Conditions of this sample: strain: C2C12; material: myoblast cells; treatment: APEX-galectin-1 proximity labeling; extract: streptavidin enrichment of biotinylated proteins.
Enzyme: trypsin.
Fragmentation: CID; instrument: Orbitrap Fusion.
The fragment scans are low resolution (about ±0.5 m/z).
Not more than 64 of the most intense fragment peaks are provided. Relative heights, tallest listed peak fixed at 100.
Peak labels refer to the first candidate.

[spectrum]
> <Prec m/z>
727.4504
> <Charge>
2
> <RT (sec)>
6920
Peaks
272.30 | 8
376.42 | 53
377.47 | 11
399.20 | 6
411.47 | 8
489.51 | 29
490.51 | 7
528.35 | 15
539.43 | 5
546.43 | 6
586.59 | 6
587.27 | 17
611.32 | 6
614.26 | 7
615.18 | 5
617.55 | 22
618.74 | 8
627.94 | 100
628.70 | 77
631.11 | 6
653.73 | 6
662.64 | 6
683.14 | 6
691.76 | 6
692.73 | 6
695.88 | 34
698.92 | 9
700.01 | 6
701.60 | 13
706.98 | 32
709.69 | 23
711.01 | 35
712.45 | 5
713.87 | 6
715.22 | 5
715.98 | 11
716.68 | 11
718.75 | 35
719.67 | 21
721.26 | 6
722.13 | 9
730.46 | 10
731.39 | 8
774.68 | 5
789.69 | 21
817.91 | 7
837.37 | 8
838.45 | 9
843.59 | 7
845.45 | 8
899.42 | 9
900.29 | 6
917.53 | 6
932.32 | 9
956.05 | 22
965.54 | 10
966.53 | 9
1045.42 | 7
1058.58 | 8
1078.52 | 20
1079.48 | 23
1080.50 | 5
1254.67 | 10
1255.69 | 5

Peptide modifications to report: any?
Yes: a TMT 6/10/11-plex tag on K11.

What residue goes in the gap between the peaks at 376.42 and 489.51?
The residue matching the gap of 113.09 is leucine or isoleucine (L/I), residue mass 113.08.

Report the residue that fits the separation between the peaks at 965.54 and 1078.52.
They sit 112.98 apart, and that matches leucine or isoleucine (L/I) (residue mass 113.08).

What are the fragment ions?
376.42: y1 | 377.47: y1 13C | 489.51: y2 | 490.51: y2 13C | 611.32: b6 | 617.55: y3 | 618.74: y3 13C | 627.94: y9^2+ | 712.45: y4-18 | 718.75: prec-18^2+ | 730.46: y4 | 837.37: b8 | 843.59: y5 | 965.54: b9 | 1058.58: y7 | 1078.52: b10 | 1254.67: y9 | 1255.69: y9 13C

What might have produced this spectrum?
AQPVSQILQLK(+229.16) (confident)

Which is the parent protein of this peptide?
Ectonucleotide pyrophosphatase/phosphodiesterase family member 3 (Enpp3, Q6DYE8), residues 854 to 864.

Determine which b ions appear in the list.
b6, b8, b9 and b10.

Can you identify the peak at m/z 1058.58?
Assignment for m/z 1058.58: y7, i.e. the last 7 residues (SQILQLK), charge 1+.